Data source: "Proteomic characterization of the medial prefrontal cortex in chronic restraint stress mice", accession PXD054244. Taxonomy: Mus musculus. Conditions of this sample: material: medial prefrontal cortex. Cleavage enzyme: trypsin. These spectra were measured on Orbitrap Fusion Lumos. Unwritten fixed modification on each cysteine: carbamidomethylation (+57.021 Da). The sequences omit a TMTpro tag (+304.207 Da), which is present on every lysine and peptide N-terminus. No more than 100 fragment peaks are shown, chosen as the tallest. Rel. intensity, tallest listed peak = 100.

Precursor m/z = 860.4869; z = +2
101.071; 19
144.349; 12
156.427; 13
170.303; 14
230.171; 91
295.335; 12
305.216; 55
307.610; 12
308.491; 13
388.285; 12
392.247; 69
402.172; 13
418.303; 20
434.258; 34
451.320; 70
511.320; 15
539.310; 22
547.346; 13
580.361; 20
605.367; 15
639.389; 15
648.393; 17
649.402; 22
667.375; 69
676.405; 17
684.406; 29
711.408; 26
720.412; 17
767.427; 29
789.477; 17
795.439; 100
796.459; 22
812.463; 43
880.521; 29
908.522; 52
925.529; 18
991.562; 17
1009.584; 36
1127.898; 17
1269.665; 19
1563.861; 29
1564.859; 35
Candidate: SFQQLTMEK [99%]
Mods: only the fixed ones | Elemental formula: C64[13C]14H128N14[15N]4O22S | Mass error: +4.1 ppm | Bond coverage: 8 of 8 | Protein's organism: Mus musculus
Fragment assignments: 451.320 -> y1, 580.361 -> y2, 711.408 -> y3, 812.463 -> y4, 925.529 -> y5, 392.247 -> b1, 539.310 -> b2, 667.375 -> b3, 795.439 -> b4, 908.522 -> b5, 1009.584 -> b6, 1269.665 -> b8, 991.562 -> b6-H2O, 511.320 -> a2, 639.389 -> a3, 880.521 -> a5, 101.071 -> immonium Q, 305.216 -> tag ion